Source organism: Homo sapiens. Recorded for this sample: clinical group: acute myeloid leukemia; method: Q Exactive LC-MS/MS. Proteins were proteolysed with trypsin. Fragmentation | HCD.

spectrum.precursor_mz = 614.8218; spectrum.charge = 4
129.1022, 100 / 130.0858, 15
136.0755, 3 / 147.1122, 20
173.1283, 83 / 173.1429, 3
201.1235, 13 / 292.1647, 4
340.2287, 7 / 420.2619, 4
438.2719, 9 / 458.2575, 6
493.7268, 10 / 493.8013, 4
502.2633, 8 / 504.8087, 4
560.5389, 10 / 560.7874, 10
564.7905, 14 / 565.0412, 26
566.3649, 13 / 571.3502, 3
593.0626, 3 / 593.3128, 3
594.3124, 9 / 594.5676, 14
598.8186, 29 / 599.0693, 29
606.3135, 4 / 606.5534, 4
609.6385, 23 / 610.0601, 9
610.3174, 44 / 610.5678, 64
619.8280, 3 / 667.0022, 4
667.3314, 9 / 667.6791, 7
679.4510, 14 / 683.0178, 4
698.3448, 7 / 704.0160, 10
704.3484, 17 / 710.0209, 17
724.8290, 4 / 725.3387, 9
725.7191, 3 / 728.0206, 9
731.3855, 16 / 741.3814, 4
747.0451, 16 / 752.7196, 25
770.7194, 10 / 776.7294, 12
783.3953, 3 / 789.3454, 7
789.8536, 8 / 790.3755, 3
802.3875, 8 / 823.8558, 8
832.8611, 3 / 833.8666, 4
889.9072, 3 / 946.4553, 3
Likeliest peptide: SLKELQEM[Oxidation]DKDDESLIKYKK [99%]
Error: +2.6 ppm; Cleavages seen: 16 of 19; Observed mass: 2455.258 Da; Residues the ladder does not order: Q6-M8, D9-K10
Assigned peaks: 147.1122 (y1+) | 438.2719 (y3+) | 566.3649 (y4+) | 679.4510 (y5+) | 340.2287 (y5++) | 504.8087 (y8++) | 619.8280 (y10++) | 741.3814 (y12++) | 667.0022 (y16+++) | 710.0209 (y17+++) | 752.7196 (y18+++) | 564.7905 (y18++++) | 593.0626 (y19++++) | 201.1235 (b2+) | 458.2575 (b4+) | 571.3502 (b5+) | 667.3314 (b11++) | 724.8290 (b12++) | 789.3454 (b13++) | 832.8611 (b14++) | 728.0206 (b18+++) | 770.7194 (b19+++) | 129.1022 (y1-H2O+) | 130.0858 (y1-NH3+) | 420.2619 (y3-H2O+) | 823.8558 (b14-H2O++) | 173.1283 (a2+) | 598.8186 (parent-CH4SO++++) | 610.3174 (parent-H2O++++) | 610.5678 (parent-NH3++++) | 292.1647 (internal KY) | 136.0755 (immonium Y) | 565.0412 (y18++++ isotope) | 593.3128 (y19++++ isotope) | 599.0693 (parent-CH4SO++++ isotope) | 789.8536 (b13++ isotope)